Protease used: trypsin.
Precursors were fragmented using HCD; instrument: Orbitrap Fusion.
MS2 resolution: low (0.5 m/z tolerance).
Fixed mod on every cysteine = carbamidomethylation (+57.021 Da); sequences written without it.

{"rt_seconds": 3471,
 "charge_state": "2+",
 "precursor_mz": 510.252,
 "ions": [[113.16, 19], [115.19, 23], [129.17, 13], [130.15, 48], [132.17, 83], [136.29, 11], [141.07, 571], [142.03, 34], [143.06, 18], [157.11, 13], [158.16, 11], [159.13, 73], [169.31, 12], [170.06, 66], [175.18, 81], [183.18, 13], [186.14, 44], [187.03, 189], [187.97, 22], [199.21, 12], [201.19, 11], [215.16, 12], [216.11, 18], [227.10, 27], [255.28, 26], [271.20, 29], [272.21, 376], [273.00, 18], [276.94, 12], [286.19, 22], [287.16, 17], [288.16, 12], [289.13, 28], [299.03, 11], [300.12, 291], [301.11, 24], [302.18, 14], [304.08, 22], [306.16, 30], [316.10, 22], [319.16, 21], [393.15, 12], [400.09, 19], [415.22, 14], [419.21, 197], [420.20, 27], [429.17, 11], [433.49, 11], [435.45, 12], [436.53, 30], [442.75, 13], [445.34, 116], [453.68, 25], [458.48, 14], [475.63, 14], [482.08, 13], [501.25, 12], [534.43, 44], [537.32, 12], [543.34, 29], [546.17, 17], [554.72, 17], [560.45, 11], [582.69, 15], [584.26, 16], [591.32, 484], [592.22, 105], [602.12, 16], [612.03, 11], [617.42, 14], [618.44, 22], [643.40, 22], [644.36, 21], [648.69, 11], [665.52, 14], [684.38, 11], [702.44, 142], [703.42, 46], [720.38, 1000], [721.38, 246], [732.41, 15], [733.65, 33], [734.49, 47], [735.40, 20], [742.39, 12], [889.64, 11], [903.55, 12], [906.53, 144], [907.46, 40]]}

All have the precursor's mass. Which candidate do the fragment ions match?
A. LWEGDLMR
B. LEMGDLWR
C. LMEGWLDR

A
The number of matched b and y ions is 10 for A, 4 for B and 4 for C.

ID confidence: secure
Labelled peaks: y1 (175.18), y2 (306.16), y3 (419.21), y4 (534.43), y5 (591.32), y6 (720.38), y7 (906.53), b2 (300.12), y2-NH3 (289.13), y6-H2O (702.44), a2 (272.21), imm(W) (159.13), y3 iso1 (420.20), y5 iso1 (592.22), y6 iso1 (721.38), y7 iso1 (907.46)